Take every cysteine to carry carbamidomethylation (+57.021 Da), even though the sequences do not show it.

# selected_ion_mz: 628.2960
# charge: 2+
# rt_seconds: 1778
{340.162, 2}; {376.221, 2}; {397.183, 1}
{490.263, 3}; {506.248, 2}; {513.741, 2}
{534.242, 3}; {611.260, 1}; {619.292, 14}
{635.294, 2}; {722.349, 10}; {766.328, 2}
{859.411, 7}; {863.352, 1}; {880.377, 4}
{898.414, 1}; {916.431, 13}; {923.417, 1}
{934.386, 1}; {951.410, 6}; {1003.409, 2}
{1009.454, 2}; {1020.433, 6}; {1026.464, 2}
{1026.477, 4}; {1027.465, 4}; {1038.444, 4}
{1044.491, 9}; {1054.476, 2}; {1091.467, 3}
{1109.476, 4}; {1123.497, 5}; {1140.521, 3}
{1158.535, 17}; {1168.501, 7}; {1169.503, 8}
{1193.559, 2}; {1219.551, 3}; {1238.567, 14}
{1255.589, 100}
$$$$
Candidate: PNQGHTMNASAK (secure, 99%)
Modified residues: none
Calculated monoisotopic mass: 1254.5775 Da
Precursor mass error: -0.1 ppm
Intensity explained: 83%
Bond coverage: 11 of 11
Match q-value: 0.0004
Protein match: Alpha/beta hydrolase (D1632_03905, A0A3M7LG72)
Position in protein: 291-302
Species: Chryseobacterium nematophagum
Neutral mass: 1254.577 Da
Specificity: one end was not made by the enzyme
Order not shown by the fragments: none
Peak labels:
1255.589 prec
1158.535 y11
619.292 prec-H2O++
916.431 y9
722.349 y7
1044.491 y10
859.411 y8
1020.433 b10-H2O
951.410 b9
1027.465 y10-NH3
1038.444 b10
1109.476 b11
880.377 b8
1026.477 y10-H2O
1140.521 y11-H2O
534.242 b5
490.263 y5
1091.467 b11-H2O
506.248 a5
513.741 y10-H2O++
340.162 b3
635.294 b6
376.221 y4
766.328 b7
898.414 y9-H2O
397.183 b4
863.352 b8-NH3
923.417 a9
934.386 b9-NH3

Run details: The sample was taken from Chryseobacterium nematophagum. Sample details: material: culture supernatant (secreted proteins); genotype: wild type; time: overnight culture; extract: TCA precipitation. Cleaved with trypsin. Source instrument: timsTOF HT.